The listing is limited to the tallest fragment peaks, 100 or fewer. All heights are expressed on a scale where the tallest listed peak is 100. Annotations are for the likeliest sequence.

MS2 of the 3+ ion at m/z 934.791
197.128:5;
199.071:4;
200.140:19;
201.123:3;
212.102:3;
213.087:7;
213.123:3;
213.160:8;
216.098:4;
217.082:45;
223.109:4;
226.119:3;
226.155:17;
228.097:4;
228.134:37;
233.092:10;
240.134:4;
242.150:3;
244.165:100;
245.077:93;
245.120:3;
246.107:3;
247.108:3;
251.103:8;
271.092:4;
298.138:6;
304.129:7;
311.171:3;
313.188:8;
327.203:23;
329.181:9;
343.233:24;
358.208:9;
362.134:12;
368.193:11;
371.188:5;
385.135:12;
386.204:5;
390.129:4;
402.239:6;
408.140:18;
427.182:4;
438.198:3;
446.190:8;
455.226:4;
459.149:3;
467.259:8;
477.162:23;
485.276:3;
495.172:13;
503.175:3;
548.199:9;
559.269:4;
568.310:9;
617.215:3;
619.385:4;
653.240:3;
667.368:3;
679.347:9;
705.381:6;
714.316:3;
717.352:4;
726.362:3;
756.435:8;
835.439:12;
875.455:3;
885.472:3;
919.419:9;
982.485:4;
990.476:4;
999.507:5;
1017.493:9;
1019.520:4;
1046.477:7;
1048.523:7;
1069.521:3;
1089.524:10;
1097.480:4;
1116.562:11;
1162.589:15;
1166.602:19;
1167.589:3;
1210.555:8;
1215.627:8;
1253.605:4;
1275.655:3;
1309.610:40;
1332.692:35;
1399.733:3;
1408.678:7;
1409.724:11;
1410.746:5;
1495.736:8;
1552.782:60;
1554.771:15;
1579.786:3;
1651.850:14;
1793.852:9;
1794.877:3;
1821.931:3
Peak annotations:
- int(VP), 197.128
- int(IN-CO), 200.140
- int(SL), 201.123
- int(LV), 213.160
- int(GSA), 216.098
- a2+, 217.082
- int(YS-CO), 223.109
- y2-H2O+, 226.155
- int(SAS-H2O), 228.097
- int(IN), 228.134
- int(YS-H2O), 233.092
- int(AGL), 242.150
- y2+, 244.165
- b2+, 245.077
- int(SAS), 246.107
- int(YS), 251.103
- int(GLVG), 327.203
- int(ASLG), 329.181
- y3+, 343.233
- b3-H2O+, 390.129
- b3+, 408.140
- b4-H2O+, 477.162
- b4+, 495.172
- b5-H2O+, 548.199
- y5+, 619.385
- b6+, 653.240
- y6+, 756.435
- y7+, 885.472
- y9+, 1162.589
- y10+, 1275.655
- y11+, 1332.692
- y12+, 1495.736
- y13+, 1552.782
- y14+, 1651.850
- y16+, 1821.931
Rank 1: DEYSASLGSAGLVGYGINYEHYIVPK (98%)
Modified residues: none; Intensity explained: 60%; Backbone bonds with an ion: 16 of 25; Protein: Extracellular serine-rich protein (BJF96_g8808, A0A2J8BSZ6); Protein's organism: Verticillium dahliae; Precursor neutral mass: 2801.351 Da; Residues the ladder does not order: D1-E2, A5-S6, L7-A10, G11-L12, N18-Y19, Y22-I23, P25-K26

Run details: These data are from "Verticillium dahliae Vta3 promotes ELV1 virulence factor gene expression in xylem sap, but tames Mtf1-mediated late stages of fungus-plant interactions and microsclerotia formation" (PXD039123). Sample organism: Verticillium dahliae JR2. The sample: strain: JR2; material: mycelium; medium: potato dextrose medium; time: 5 days growth; extract: GFP-Trap pull-down eluate. Enzyme: trypsin. Which instrument? Q Exactive HF. The peak lists were processed by MaxQuant, which moves fragments of known charge to their 1+ m/z.